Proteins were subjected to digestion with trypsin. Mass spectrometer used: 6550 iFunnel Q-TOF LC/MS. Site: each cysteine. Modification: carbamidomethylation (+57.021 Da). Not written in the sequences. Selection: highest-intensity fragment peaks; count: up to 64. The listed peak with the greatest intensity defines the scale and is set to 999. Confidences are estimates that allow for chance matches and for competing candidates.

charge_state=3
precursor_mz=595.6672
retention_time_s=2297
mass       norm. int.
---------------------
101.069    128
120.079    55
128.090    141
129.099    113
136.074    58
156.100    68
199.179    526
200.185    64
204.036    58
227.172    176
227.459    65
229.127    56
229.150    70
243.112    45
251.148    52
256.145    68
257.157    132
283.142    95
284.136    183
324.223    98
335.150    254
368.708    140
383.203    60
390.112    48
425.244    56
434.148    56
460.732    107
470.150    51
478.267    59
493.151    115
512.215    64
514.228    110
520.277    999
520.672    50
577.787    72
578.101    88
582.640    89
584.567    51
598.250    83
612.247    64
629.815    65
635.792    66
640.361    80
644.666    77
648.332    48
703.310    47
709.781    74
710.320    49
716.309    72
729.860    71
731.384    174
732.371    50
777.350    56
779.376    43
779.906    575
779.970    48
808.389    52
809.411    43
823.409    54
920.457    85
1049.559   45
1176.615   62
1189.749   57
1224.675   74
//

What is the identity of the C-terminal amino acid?
Arginine [R].

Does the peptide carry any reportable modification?
No.

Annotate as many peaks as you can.
y2 335.150, y5 710.320, y6 823.409, y7 920.457, y7^2+ 460.732, y9 1176.615, y11^2+ 731.384, y12^2+ 779.906, b2 227.172, b3 324.223, a2 199.179, internal PWV 383.203, Q immonium 101.069, F immonium 120.079

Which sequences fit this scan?
LIPWVQKPIIFDCR (confidence 99%)

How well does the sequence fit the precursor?
m/z (calc) = 595.6675; error = -0.5 ppm.

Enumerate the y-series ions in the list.
y2, y5, y6, y7, y9, y11 and y12.

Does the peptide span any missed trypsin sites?
No site was missed.

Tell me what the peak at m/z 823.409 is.
The ion y6 gives the peak at m/z 823.409; it corresponds to the last 6 residues (IIFDCR), charge 1+.